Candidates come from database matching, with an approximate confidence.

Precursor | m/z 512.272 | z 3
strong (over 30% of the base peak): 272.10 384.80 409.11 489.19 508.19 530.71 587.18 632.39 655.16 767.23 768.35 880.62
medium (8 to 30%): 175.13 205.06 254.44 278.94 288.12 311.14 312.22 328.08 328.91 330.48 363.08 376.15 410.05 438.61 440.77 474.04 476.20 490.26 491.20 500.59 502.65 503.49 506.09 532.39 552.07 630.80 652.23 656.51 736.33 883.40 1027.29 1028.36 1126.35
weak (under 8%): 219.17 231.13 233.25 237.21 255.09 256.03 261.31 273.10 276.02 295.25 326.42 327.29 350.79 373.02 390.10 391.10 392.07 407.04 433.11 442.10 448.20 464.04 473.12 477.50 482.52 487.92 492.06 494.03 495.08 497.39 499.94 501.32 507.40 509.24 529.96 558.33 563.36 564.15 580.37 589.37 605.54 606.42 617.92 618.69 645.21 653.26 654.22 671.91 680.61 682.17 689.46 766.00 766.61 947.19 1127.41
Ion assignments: 175.13 is y1 +R, 272.10 is y2 +P, 409.11 is y3 +H, 205.06 is y3++, 508.19 is y4 +V, 655.16 is y5 +F, 328.08 is y5++, 384.80 is y6++ +L, 883.40 is y7 +D, 442.10 is y7++, 390.10 is b1 +[TMT6plex]-C[Carbamidomethyl], 489.19 is b2 +V, 652.23 is b3 +Y, 767.23 is b4 +D, 440.77 is b5++ +L, 1027.29 is b6 +F, 1126.35 is b7 +V, 632.39 is b8++ +H, 391.10 is y3-H2O, 392.07 is y3-NH3, 491.20 is y4-NH3, 410.05 is y3 13C, 490.26 is b2 13C, 492.06 is y4-NH3 13C, 509.24 is y4 13C, 653.26 is b3 13C, 1028.36 is b6 13C, 1127.41 is b7 13C
ID: [TMT6plex]-C[Carbamidomethyl]VYDLFVHPR, very high, 99%
Formula: C68[13C]4H108N17[15N]O17S; Calculated monoisotopic mass: 1533.7965 Da; Bond coverage: 9 of 9; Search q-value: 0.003; Source protein: Histone-lysine N-methyltransferase SETD7 (Setd7, Q8VHL1); Position in protein: 303-312; Taxon: Mus musculus; Observed mass: 1533.794 Da; Peptide ends: one end was not made by the enzyme

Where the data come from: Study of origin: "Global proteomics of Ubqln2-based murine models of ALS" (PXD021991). Species in the dataset: Homo sapiens and Mus musculus. Sample details: material: hippocampus; tmt channels: Ubqln2 knockout and wild type littermates mixed; method: TMT10-plex SPS-MS3, Orbitrap Fusion; fraction: 5. The digestion used trypsin. Fragmentation was carried out by CID. Fragments were measured at unit resolution, so match them within 0.5 m/z.